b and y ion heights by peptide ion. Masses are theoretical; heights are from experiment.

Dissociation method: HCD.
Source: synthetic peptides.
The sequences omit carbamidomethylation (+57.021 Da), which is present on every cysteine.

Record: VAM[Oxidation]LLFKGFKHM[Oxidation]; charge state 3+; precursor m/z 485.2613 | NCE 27
	[166.053,7] y(1)
	[171.113,22] b(2)
	[303.112,14] y(2)
	[318.148,9] b(3)
	[382.200,5] y(6)++
	[455.734,7] y(7)++
	[512.276,12] y(8)++
	[544.316,2] b(5)
	[568.818,24] y(9)++
	[635.297,17] y(5)
	[642.336,58] y(10)++
	[677.854,100] y(11)++
	[763.392,6] y(6)
	[910.460,7] y(7)
	[1023.544,3] y(8)
	[1136.629,1] y(9)

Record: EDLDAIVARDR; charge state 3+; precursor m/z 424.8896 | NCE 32
	[175.119,19] y(1)
	[245.077,4] b(2)
	[259.146,3] y(4)++
	[290.146,2] y(2)
	[308.680,17] y(5)++
	[365.222,21] y(6)++
	[400.741,82] y(7)++
	[458.254,100] y(8)++
	[514.796,27] y(9)++
	[517.284,3] y(4)
	[572.309,10] y(10)++
	[616.353,4] y(5)

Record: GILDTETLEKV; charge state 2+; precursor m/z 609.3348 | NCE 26
	[118.086,6] y(1)
	[171.113,48] b(2)
	[246.181,21] y(2)
	[284.197,8] b(3)
	[399.224,6] b(4)
	[488.308,12] y(4)
	[500.271,7] b(5)
	[524.282,25] y(9)++
	[589.356,12] y(5)
	[718.398,14] y(6)
	[819.446,42] y(7)
	[934.473,96] y(8)
	[1047.557,100] y(9)

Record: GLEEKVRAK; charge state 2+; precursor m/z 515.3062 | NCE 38
	[147.113,40] y(1)
	[171.113,62] b(2)
	[300.155,18] b(3)
	[374.251,17] y(3)
	[430.253,24] y(7)++
	[473.319,56] y(4)
	[601.414,53] y(5)
	[730.457,74] y(6)
	[859.500,100] y(7)

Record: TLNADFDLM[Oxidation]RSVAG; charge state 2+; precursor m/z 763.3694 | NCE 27
	[147.076,20] y(2)
	[215.139,100] b(2)
	[246.145,6] y(3)
	[329.182,65] b(3)
	[400.219,29] b(4)
	[489.278,23] y(5)
	[515.246,21] b(5)
	[597.285,12] b(10)++
	[599.282,3] y(11)++
	[636.313,24] y(6)
	[640.801,31] b(11)++
	[656.304,8] y(12)++
	[662.314,6] b(6)
	[690.335,15] b(12)++
	[725.853,10] b(13)++
	[749.397,24] y(7)
	[777.341,7] b(7)
	[864.424,51] y(8)
	[1011.493,56] y(9)
	[1126.520,75] y(10)
	[1193.562,5] b(10)
	[1197.557,45] y(11)
	[1280.594,11] b(11)
	[1311.600,71] y(12)
	[1379.662,5] b(12)

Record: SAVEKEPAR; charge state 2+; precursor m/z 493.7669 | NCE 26
	[159.076,26] b(2)
	[175.119,16] y(1)
	[258.145,39] b(3)
	[300.677,6] y(5)++
	[343.209,42] y(3)
	[365.198,19] y(6)++
	[387.187,22] b(4)
	[414.732,100] y(7)++
	[450.251,23] y(8)++
	[472.251,60] y(4)
	[515.282,5] b(5)
	[600.346,72] y(5)
	[644.325,22] b(6)
	[729.389,91] y(6)
	[812.415,8] b(8)
	[828.457,26] y(7)

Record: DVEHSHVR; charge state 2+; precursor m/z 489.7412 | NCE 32
	[175.119,62] y(1)
	[215.103,35] b(2)
	[274.187,14] y(2)
	[318.172,62] y(5)++
	[382.694,33] y(6)++
	[411.246,29] y(3)
	[432.228,27] y(7)++
	[498.278,100] y(4)
	[635.337,86] y(5)
	[764.380,79] y(6)

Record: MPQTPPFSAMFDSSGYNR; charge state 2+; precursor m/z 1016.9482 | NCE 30
	[229.101,4] b(2)
	[357.159,13] b(3)
	[458.207,19] b(4)
	[509.247,1] y(4)
	[596.279,3] y(5)
	[683.311,21] y(6)
	[739.822,6] y(13)++
	[788.348,100] y(14)++
	[798.338,5] y(7)
	[838.872,3] y(15)++
	[945.406,8] y(8)
	[951.428,4] y(17)++
	[1076.447,9] y(9)
	[1147.484,7] y(10)
	[1234.516,12] y(11)
	[1381.584,5] y(12)
	[1478.637,17] y(13)
	[1575.690,49] y(14)
	[1676.737,5] y(15)

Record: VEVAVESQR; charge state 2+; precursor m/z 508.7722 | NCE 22
	[175.119,3] y(1)
	[229.118,100] b(2)
	[303.178,2] y(2)
	[309.664,2] y(5)++
	[328.187,32] b(3)
	[390.210,12] y(3)
	[394.717,26] y(7)++
	[399.224,25] b(4)
	[459.238,5] y(8)++
	[498.292,12] b(5)
	[519.252,42] y(4)
	[618.321,41] y(5)
	[627.335,4] b(6)
	[689.358,62] y(6)
	[788.426,81] y(7)
	[917.469,6] y(8)

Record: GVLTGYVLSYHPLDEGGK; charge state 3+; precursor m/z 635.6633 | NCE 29
	[147.113,3] y(1)
	[157.097,29] b(2)
	[204.134,3] y(2)
	[261.156,10] y(3)
	[270.181,23] b(3)
	[358.185,3] y(7)++
	[371.229,16] b(4)
	[390.198,19] y(4)
	[426.714,5] y(8)++
	[428.250,1] b(5)
	[505.225,4] y(5)
	[508.246,3] y(9)++
	[551.762,15] y(10)++
	[591.314,2] b(6)
	[608.304,32] y(11)++
	[618.309,2] y(6)
	[657.838,34] y(12)++
	[715.362,50] y(7)
	[739.370,23] y(13)++
	[767.880,97] y(14)++
	[818.404,100] y(15)++
	[852.421,21] y(8)
	[874.946,42] y(16)++
	[1015.484,12] y(9)
	[1102.516,26] y(10)
	[1215.600,17] y(11)
	[1314.669,4] y(12)

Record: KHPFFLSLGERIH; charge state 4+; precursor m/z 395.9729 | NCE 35
	[156.077,65] y(1)
	[213.135,2] y(3)++
	[255.645,2] b(4)++
	[266.161,21] b(2)
	[269.161,8] y(2)
	[277.656,1] y(4)++
	[306.167,24] y(5)++
	[329.179,4] b(5)++
	[362.709,33] y(6)++
	[363.214,15] b(3)
	[406.225,29] y(7)++
	[425.262,10] y(3)
	[462.767,7] y(8)++
	[510.282,9] b(4)
	[536.301,2] y(9)++
	[554.305,8] y(4)
	[611.326,100] y(5)
	[657.351,7] b(5)
	[658.362,3] y(11)++
	[724.410,18] y(6)
	[811.442,35] y(7)
	[924.526,5] y(8)

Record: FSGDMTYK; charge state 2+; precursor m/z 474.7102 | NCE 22
	[147.113,3] y(1)
	[235.108,46] b(2)
	[310.176,4] y(2)
	[401.176,2] y(7)++
	[407.156,2] b(4)
	[411.224,5] y(3)
	[542.264,7] y(4)
	[657.291,5] y(5)
	[714.313,100] y(6)
	[801.345,88] y(7)

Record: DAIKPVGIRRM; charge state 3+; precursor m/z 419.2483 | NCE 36
	[187.071,9] b(2)
	[366.221,2] y(6)++
	[414.747,100] y(7)++
	[478.795,78] y(8)++
	[535.337,37] y(9)++
	[570.855,3] y(10)++
	[828.487,2] y(7)